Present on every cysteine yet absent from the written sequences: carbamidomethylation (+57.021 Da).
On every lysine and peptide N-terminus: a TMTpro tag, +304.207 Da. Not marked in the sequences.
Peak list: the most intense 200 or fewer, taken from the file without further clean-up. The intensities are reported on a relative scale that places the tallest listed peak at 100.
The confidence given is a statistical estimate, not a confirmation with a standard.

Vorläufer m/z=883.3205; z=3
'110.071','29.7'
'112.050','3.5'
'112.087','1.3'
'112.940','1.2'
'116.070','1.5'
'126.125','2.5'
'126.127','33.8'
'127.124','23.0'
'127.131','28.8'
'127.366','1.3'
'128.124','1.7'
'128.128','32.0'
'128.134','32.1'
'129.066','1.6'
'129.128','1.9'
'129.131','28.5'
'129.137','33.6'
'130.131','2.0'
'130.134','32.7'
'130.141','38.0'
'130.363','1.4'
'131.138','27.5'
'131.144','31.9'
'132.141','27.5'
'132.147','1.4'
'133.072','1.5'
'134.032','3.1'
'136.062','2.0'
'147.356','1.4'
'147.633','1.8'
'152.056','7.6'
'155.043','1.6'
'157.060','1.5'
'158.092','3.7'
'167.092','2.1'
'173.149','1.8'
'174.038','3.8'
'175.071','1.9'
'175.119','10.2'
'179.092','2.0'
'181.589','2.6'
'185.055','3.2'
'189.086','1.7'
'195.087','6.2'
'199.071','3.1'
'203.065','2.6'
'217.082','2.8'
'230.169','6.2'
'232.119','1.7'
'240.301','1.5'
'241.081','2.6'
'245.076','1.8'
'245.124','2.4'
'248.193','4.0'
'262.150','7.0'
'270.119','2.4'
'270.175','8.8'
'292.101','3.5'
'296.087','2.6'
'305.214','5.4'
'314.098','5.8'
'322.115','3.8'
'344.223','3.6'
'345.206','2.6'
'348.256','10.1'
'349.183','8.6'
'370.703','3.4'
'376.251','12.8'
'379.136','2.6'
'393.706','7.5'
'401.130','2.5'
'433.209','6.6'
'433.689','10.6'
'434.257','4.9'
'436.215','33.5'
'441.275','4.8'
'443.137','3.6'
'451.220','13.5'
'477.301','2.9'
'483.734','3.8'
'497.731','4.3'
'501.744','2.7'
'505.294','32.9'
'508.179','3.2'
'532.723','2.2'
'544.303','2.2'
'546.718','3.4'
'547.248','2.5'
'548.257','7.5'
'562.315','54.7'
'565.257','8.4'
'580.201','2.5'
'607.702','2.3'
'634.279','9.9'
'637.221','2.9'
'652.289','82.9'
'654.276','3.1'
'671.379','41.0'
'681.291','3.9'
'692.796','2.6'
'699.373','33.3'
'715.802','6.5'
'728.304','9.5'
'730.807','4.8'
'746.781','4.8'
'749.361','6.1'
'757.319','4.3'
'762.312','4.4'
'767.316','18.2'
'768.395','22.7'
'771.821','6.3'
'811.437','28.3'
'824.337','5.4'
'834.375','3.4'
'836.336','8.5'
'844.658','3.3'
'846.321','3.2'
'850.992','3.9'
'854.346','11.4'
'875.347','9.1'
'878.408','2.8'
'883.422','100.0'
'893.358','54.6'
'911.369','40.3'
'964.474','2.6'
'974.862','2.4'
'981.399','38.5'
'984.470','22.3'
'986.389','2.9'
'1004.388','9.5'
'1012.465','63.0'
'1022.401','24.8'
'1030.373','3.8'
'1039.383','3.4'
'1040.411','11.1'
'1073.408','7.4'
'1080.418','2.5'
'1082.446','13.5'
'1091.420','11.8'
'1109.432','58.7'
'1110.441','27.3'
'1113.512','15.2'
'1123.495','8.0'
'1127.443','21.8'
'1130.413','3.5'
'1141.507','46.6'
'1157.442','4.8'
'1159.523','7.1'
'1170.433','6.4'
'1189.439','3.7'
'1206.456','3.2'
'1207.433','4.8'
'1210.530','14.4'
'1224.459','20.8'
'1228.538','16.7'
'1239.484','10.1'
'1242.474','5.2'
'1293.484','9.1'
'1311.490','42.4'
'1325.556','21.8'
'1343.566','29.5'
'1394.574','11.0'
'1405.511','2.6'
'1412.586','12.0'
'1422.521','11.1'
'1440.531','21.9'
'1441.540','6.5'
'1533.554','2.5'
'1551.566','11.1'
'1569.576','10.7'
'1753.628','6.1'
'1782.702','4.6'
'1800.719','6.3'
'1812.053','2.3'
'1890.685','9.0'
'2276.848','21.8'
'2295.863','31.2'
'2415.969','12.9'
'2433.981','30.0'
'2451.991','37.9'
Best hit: AEGHS[Phospho]DEESDS[Phospho]EGSDSESSSR
Match confidence: high, 95%
Formula: C88[13C]7H149N27[15N]2O55P2
Calculated monoisotopic mass: 2646.9405 Da
Mass error: -0.3 ppm
Matched intensity: 63%
Bond coverage: 17 of 20
Protein: Serine/threonine-protein kinase 26 (Stk26, Q99JT2)
Labelled peaks:
- 652.289: y6
- 1012.465: b7-H3PO4
- 1109.432: y11-H3PO4
- 562.315: b3
- 893.358: y9-H2O
- 1141.507: b8-H3PO4
- 1311.490: y13-H3PO4
- 671.379: a4
- 911.369: y9
- 981.399: b6
- 130.141: reporter
- 126.127: reporter
- 129.137: reporter
- 436.215: y4
- 699.373: b4
- 505.294: b2
- 130.134: reporter
- 128.134: reporter
- 128.128: reporter
- 131.144: reporter
- 110.071: immonium H
- 1343.566: b10-H3PO4
- 127.131: reporter
- 129.131: reporter
- 131.138: reporter
- 132.141: reporter
- 1110.441: y11-H3PO4 13C
- 1022.401: y10-H2O
- 127.124: reporter
- 768.395: b5-H3PO4
- 1440.531: y14-H3PO4
- 1224.459: y12-H3PO4
- 767.316: y7
- 1228.538: b9-H3PO4
- 376.251: b1
- 854.346: y8
- 1040.411: y10
- 1569.576: y15-H3PO4
- 433.689: b5^2+
- 175.119: y1
- 1239.484: b8
- 348.256: a1
- 634.279: y6-H2O
- 349.183: y3
- 836.336: y8-H2O
- 565.257: y5
- 262.150: y2
- 1441.540: y14-H3PO4 13C
- 195.087: internal-GH
- 305.214: whole tag
- 158.092: y1-NH3
- 546.718: b7-H2O^2+
- 185.055: internal-SD-H2O
- 199.071: internal-ES-H2O
- 477.301: a2
- 217.082: internal-ES
- 203.065: internal-SD
- 547.248: y5-H2O
- 126.125: reporter
- 245.124: y2-NH3
- 544.303: b3-H2O
- 167.092: internal-GH-CO
- 130.131: reporter
- 175.071: internal-SS
- 129.128: reporter
- 245.076: internal-DE
- 128.124: reporter
- 189.086: internal-ES-CO
- 157.060: internal-SS-H2O
- 132.147: reporter
- 112.087: immonium R-NH3

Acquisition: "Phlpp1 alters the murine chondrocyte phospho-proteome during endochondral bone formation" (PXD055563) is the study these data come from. Sampled organism(s): Mus musculus. Proteolysis: trypsin. Data acquired on Orbitrap Fusion Lumos.